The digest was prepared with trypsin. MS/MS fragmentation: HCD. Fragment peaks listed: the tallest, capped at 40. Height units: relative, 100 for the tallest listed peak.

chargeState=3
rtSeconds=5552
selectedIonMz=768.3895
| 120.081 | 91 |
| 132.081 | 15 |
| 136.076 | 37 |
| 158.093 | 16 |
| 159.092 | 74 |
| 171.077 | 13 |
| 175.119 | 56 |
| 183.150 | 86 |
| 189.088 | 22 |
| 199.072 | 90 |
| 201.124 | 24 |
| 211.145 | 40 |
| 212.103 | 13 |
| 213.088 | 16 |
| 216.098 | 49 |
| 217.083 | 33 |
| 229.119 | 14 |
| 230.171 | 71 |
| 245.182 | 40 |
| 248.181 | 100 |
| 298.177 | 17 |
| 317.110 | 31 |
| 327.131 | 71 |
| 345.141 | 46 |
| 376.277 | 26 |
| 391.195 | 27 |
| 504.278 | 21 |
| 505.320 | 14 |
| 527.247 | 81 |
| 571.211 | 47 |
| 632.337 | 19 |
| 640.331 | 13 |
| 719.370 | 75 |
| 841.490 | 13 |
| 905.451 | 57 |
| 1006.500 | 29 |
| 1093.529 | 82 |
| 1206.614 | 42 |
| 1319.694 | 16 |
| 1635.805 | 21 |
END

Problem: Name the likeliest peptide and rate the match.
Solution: DTQLPISNDILSTWSQLSER, probability 99%

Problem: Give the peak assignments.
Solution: 158.09 -> y1-NH3; 159.09 -> immonium W; 175.12 -> y1; 183.15 -> LP-CO internal; 189.09 -> a2; 199.07 -> b2-H2O; 201.12 -> IS internal; 211.15 -> LP internal; 216.10 -> SQ internal; 217.08 -> b2; 229.12 -> DI internal; 298.18 -> PIS internal; 317.11 -> SND internal; 327.13 -> b3-H2O; 345.14 -> b3; 391.20 -> y3; 504.28 -> y4; 527.25 -> PISND internal; 632.34 -> y5; 640.33 -> PISNDI internal; 719.37 -> y6; 905.45 -> y7; 1006.50 -> y8; 1093.53 -> y9; 1206.61 -> y10; 1319.69 -> y11; 1635.81 -> y14

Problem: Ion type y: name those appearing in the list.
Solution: y1, y3, y4, y5, y6, y7, y8, y9, y10, y11 and y14.

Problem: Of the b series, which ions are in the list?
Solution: b2 and b3.